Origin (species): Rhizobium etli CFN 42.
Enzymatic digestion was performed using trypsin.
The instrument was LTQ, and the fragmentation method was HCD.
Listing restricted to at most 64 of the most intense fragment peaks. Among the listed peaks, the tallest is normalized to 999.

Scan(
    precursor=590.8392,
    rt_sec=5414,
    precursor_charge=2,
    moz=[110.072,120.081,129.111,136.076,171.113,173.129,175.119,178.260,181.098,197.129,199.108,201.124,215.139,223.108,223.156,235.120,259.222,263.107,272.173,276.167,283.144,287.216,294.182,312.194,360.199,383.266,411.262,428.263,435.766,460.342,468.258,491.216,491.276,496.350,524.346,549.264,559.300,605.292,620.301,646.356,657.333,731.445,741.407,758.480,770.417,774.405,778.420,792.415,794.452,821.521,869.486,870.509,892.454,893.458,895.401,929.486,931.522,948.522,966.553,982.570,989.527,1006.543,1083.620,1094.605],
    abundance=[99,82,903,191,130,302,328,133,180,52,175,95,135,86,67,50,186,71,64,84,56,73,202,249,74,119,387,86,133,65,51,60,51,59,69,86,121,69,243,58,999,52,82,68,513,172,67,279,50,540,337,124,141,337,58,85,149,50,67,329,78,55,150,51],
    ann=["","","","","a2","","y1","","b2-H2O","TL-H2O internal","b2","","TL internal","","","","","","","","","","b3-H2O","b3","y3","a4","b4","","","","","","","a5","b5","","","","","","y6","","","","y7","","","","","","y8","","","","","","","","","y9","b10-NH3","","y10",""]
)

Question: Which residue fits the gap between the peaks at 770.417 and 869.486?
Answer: The gap comes to 99.069. The residue that fits is valine (V), residue mass 99.068.

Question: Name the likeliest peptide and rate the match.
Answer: PTLVLPAEGQR (99%)

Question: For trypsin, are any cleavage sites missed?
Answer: Missed cleavages: none.

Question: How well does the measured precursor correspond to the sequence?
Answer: From the calculated m/z, 590.8379, an error of +2.3 ppm follows.

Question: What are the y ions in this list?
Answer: y1, y3, y6, y7, y8, y9 and y10.

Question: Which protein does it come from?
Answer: Hypothetical conserved protein (RHE_CH00833, Q2KBZ2), residues 68 to 78.